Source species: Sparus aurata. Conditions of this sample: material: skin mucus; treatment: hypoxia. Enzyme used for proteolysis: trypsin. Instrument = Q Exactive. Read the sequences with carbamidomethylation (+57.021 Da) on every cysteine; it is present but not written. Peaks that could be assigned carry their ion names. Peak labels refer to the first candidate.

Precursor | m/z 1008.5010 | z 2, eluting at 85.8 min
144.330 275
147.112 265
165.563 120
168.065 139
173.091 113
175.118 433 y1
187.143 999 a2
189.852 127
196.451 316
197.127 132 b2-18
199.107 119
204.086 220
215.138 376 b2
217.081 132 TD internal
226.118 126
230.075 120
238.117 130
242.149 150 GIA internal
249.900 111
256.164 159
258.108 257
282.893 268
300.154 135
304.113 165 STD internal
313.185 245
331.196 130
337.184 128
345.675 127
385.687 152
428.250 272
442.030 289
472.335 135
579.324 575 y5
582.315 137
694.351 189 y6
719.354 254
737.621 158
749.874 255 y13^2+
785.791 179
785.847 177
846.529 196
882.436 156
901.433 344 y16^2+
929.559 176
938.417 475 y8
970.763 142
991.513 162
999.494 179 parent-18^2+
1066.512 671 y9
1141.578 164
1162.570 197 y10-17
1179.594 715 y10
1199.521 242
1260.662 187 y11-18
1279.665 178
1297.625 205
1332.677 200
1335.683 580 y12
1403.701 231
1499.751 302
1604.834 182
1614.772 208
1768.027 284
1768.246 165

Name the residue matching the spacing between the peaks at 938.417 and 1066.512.
The peaks are 128.095 apart, matching lysine (K) with residue mass 128.095.

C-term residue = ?
R, that is, arginine.

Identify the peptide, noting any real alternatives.
TISTDYGVLKEDDGIAYR
Confidence: 0.99
Could also be: -